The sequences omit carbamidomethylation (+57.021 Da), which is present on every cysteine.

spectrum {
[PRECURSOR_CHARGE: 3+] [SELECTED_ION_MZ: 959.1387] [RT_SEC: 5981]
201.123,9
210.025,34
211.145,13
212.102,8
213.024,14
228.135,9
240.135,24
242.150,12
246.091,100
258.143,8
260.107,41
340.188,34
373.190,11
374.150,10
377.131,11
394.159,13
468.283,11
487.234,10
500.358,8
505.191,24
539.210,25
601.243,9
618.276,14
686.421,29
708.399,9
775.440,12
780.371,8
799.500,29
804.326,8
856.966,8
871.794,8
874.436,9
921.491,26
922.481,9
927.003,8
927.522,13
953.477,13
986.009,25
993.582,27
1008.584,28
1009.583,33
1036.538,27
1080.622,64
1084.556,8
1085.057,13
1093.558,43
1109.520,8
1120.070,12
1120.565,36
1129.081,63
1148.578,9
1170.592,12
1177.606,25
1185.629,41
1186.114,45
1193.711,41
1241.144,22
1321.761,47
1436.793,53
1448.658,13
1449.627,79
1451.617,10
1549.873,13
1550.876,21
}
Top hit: MNMQLANTEEYIDGALSGHLGEVLIR via the M+1 peak (0.90)
Modified residues: none; Monoisotopic mass: 2873.4052 Da; Matched intensity: 65%; Backbone bonds with an ion: 18 of 25; Protein: Small nuclear ribonucleoprotein F (SNRPF, P62306); Position in protein: 40-65; Order not shown by the fragments: M1-N2, G14-A15, G18-H19, G21-E22, V23-R26
Ion assignments:
internal LS	201.123
internal LSG-H2O	240.135
internal QL	242.150
b2	246.091
internal LSG	258.143
internal MQ	260.107
internal MQL	373.190
internal NMQ	374.150
b3	377.131
internal NMQL	487.234
y4	500.358
b4	505.191
b5-NH3	601.243
b5	618.276
y6	686.421
y15^2+	775.440
y7	799.500
y16^2+	856.966
y17^2+	921.491
y18^2+	986.009
y9	993.582
y19^2+	1036.538
y10	1080.622
y20-H2O^2+	1084.556
y20-NH3^2+	1085.057
y20^2+	1093.558
y21-H2O^2+	1120.070
y21-NH3^2+	1120.565
y21^2+	1129.081
y22^2+	1185.629
y11	1193.711
y23-NH3^2+	1241.144
y13	1321.761
y14	1436.793
y15	1549.873
y15 M+1	1550.876

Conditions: In terms of species, the sample is from Homo sapiens. The experiment used HCD for fragmentation.